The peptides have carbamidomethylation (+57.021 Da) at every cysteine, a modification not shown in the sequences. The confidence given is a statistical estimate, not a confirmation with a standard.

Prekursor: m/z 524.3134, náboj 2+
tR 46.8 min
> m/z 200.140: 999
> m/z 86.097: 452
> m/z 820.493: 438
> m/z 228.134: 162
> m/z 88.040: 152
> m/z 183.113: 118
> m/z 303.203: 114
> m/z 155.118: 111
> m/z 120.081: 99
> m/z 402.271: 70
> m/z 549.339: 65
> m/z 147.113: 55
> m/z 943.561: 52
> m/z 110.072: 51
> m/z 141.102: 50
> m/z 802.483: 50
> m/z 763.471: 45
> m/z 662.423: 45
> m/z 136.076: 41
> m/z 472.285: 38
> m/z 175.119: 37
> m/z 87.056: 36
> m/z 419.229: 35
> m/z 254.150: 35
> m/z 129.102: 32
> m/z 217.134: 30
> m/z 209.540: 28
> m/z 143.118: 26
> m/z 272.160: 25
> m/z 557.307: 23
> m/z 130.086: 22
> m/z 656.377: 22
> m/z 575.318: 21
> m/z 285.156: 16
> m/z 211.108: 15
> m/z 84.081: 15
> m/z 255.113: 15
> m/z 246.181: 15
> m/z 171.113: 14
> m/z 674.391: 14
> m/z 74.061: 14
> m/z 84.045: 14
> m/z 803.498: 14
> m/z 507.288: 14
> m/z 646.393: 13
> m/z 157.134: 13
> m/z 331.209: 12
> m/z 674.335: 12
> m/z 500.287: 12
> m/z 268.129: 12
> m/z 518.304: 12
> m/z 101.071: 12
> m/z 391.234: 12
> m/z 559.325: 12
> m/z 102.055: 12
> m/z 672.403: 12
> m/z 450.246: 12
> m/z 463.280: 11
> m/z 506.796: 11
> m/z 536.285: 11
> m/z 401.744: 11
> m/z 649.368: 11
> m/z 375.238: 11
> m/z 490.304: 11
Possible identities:
- NIGTLFVGVK (high, 99%)
Mods: none | Formula: C49H82N12O13 | Monoisotopic mass: 1046.6124 Da | Share of listed intensity explained: 73% | Cleavages seen: 8 of 9 | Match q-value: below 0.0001 | Measured neutral mass: 1046.612 Da | Order not fixed by the main ion series: N1-I2
Interpreted peaks:
> m/z 200.140: 999 a2
> m/z 86.097: 452 immonium L/I
> m/z 820.493: 438 y8
> m/z 228.134: 162 b2
> m/z 88.040: 152 ?
> m/z 183.113: 118 ?
> m/z 303.203: 114 y3
> m/z 155.118: 111 ?
> m/z 120.081: 99 immonium F
> m/z 402.271: 70 y4
> m/z 549.339: 65 y5
> m/z 147.113: 55 y1
> m/z 943.561: 52 ?
> m/z 110.072: 51 ?
> m/z 141.102: 50 ?
> m/z 802.483: 50 y8-18
> m/z 763.471: 45 y7
> m/z 662.423: 45 y6
> m/z 136.076: 41 ?
> m/z 472.285: 38 ?
> m/z 175.119: 37 ?
> m/z 87.056: 36 a1
> m/z 419.229: 35 int GTLF
> m/z 254.150: 35 int IGT-18
> m/z 129.102: 32 y1-18
> m/z 217.134: 30 ?
> m/z 209.540: 28 ?
> m/z 143.118: 26 int IG-28
> m/z 272.160: 25 int IGT
> m/z 557.307: 23 ?
> m/z 130.086: 22 y1-17
> m/z 656.377: 22 ?
> m/z 575.318: 21 ?
> m/z 285.156: 16 b3
> m/z 211.108: 15 b2-17
> m/z 84.081: 15 immonium K-17
> m/z 255.113: 15 ?
> m/z 246.181: 15 y2
> m/z 171.113: 14 int IG
> m/z 674.391: 14 ?
> m/z 74.061: 14 immonium T
> m/z 84.045: 14 ?
> m/z 803.498: 14 ?
> m/z 507.288: 14 ?
> m/z 646.393: 13 ?
> m/z 157.134: 13 ?
> m/z 331.209: 12 ?
> m/z 674.335: 12 ?
> m/z 500.287: 12 ?
> m/z 268.129: 12 b3-17
> m/z 518.304: 12 ?
> m/z 101.071: 12 ?
> m/z 391.234: 12 ?
> m/z 559.325: 12 ?
> m/z 102.055: 12 ?
> m/z 672.403: 12 ?
> m/z 450.246: 12 ?
> m/z 463.280: 11 ?
> m/z 506.796: 11 ?
> m/z 536.285: 11 ?
> m/z 401.744: 11 y8-18^2+
> m/z 649.368: 11 ?
> m/z 375.238: 11 ?
> m/z 490.304: 11 ?

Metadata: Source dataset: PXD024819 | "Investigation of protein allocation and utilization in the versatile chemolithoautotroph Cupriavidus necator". The specimen is from Cupriavidus necator H16. Enzyme: trypsin. Data were collected with HCD fragmentation on Q Exactive HF.